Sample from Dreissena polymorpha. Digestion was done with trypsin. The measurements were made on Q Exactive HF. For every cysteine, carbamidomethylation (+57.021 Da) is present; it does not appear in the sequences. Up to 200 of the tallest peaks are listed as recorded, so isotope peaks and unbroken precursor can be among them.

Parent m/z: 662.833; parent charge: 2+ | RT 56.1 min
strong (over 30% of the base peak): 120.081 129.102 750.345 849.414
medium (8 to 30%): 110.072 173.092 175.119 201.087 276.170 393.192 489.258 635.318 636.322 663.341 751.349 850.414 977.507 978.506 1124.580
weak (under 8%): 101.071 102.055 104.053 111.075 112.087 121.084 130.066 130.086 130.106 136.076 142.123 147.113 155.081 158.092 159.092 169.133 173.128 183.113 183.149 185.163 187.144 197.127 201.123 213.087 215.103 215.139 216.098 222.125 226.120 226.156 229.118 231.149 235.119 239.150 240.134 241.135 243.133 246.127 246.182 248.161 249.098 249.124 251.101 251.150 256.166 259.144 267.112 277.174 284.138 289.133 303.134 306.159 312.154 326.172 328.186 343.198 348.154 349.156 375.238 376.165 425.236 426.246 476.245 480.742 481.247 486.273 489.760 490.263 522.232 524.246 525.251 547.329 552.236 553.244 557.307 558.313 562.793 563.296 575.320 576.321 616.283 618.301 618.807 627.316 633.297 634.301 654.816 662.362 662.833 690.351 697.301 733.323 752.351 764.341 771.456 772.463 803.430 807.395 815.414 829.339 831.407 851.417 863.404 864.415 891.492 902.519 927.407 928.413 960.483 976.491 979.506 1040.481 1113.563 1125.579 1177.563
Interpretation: AEFKVDLESMR
Est. probability: 99%
Molecular formula: C57H93N15O19S
Bond coverage: 10 of 10
Protein match: Fibrinogen C-terminal domain-containing protein (DPMN_008971, A0A9D4RXT6)
Position in protein: 14-24
Measured neutral mass: 1323.651 Da
Order not shown by the fragments: none
Explained peaks:
* 102.06 = immonium E
* 104.05 = immonium M
* 112.09 = immonium R-NH3
* 120.08 = immonium F
* 121.08 = immonium F isotope
* 158.09 = y1-NH3
* 173.09 = a2
* 175.12 = y1
* 201.09 = b2
* 201.12 = internal-DL-CO
* 215.10 = internal-VD
* 215.14 = internal-LE-CO
* 229.12 = internal-DL
* 243.13 = internal-LE
* 276.17 = internal-FK
* 277.17 = internal-FK isotope
* 289.13 = y2-NH3
* 306.16 = y2
* 328.19 = internal-VDL
* 343.20 = internal-KVD
* 348.15 = b3
* 349.16 = b3 isotope
* 375.24 = internal-FKV
* 376.17 = y3-NH3
* 393.19 = y3
* 476.25 = b4
* 480.74 = y8-NH3 2+
* 481.25 = y8-NH3 2+ isotope
* 489.26 = y8 2+
* 489.76 = y8 2+ isotope
* 490.26 = internal-FKVD
* 522.23 = y4
* 557.31 = b5-H2O
* 558.31 = b5-H2O isotope
* 562.79 = y9 2+
* 563.30 = y9 2+ isotope
* 575.32 = b5
* 576.32 = b5 isotope
* 627.32 = y10 2+
* 635.32 = y5
* 636.32 = y5 isotope
* 662.83 = precursor 2+
* 690.35 = b6
* 733.32 = y6-NH3
* 750.35 = y6
* 751.35 = y6 isotope
* 752.35 = y6 2nd isotope
* 803.43 = b7
* 831.41 = y7-H2O
* 849.41 = y7
* 850.41 = y7 isotope
* 851.42 = y7 2nd isotope
* 960.48 = y8-NH3
* 977.51 = y8
* 978.51 = y8 isotope
* 979.51 = y8 2nd isotope
* 1124.58 = y9
* 1125.58 = y9 isotope